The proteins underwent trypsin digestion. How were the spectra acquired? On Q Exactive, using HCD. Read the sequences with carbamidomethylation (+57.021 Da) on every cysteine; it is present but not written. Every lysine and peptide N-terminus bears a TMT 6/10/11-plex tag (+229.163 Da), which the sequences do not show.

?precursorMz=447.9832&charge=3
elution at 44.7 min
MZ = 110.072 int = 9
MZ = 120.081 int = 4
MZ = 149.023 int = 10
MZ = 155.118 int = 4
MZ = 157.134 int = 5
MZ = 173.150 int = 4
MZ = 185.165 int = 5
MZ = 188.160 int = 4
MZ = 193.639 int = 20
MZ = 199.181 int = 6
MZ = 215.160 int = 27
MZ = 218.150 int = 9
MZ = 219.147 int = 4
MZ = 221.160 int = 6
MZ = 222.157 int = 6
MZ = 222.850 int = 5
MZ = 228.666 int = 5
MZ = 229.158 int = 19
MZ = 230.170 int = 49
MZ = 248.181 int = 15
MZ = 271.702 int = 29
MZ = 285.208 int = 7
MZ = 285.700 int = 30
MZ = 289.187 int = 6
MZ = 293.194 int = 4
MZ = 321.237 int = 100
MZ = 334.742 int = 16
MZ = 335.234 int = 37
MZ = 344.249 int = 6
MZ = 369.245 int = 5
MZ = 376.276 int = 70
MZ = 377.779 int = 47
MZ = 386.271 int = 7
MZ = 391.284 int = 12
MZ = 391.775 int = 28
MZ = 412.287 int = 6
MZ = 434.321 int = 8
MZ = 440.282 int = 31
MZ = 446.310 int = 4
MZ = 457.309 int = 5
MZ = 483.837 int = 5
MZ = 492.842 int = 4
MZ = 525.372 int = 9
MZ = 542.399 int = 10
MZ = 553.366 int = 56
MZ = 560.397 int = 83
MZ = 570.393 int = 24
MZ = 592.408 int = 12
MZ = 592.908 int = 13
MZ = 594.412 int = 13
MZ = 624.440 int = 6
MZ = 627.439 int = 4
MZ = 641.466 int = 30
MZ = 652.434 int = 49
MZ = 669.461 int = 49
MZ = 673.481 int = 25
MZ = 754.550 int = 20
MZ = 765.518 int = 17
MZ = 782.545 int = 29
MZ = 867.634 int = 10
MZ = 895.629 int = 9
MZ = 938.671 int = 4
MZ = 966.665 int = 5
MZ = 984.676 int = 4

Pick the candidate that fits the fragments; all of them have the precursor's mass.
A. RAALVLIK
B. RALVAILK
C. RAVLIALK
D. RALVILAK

D, peptide RALVILAK.

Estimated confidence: secure
Peak identities:
y1 376.276
y3 560.397
y4 673.481
b1 386.271
b1^2+ 193.639
b2 457.309
b2^2+ 229.158
b3 570.393
b3^2+ 285.700
b4 669.461
b4^2+ 335.234
b5 782.545
b5^2+ 391.775
b6 895.629
b7 966.665
b7^2+ 483.837
b2-NH3 440.282
b3-NH3 553.366
b4-NH3 652.434
b5-NH3 765.518
a3 542.399
a4 641.466
a5 754.550
a6 867.634
a7 938.671
whole tag 230.170